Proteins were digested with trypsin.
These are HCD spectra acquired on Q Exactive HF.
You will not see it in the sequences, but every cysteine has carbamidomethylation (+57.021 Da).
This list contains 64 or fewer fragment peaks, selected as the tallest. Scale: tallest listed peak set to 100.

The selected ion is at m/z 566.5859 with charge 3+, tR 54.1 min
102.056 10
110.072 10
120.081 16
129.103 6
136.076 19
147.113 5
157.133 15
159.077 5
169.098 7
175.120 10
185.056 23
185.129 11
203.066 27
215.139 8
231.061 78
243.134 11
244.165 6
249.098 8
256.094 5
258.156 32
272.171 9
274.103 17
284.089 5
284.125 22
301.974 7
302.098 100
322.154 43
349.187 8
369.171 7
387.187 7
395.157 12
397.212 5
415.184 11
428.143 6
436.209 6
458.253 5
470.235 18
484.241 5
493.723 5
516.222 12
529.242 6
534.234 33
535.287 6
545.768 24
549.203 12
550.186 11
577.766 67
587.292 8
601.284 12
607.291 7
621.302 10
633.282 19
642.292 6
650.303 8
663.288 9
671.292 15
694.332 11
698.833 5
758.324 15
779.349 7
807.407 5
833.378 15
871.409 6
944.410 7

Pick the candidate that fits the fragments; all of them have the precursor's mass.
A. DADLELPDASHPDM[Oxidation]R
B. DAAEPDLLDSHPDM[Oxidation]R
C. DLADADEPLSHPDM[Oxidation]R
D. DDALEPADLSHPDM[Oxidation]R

D, which is DDALEPADLSHPDM[Oxidation]R. Totals of matched b and y ions: 10 for A, 6 for B, 9 for C and 15 for D.

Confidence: secure
Peak assignments: 102.056: imm E, 110.072: imm H, 157.133: internal AL-CO, 169.098: internal PA, 175.120: y1, 185.129: internal AL, 203.066: a2, 215.139: internal LE-CO, 231.061: b2, 243.134: internal LE, 258.156: y2-CH4SO, 274.103: a3, 284.089: b3-H2O, 284.125: internal PAD, 302.098: b3, 322.154: y2, 387.187: a4, 415.184: b4, 436.209: y7++, 470.235: y4-CH4SO, 484.241: internal PADLS, 493.723: y8++, 516.222: y4-H2O, 529.242: y9++, 534.234: y4, 545.768: y10-CH4SO++, 577.766: y10++, 607.291: y5-CH4SO, 621.302: internal PADLSH, 633.282: y11-H2O++, 642.292: y11++, 671.292: y5, 698.833: y12++, 758.324: y6, 807.407: y7-CH4SO, 871.409: y7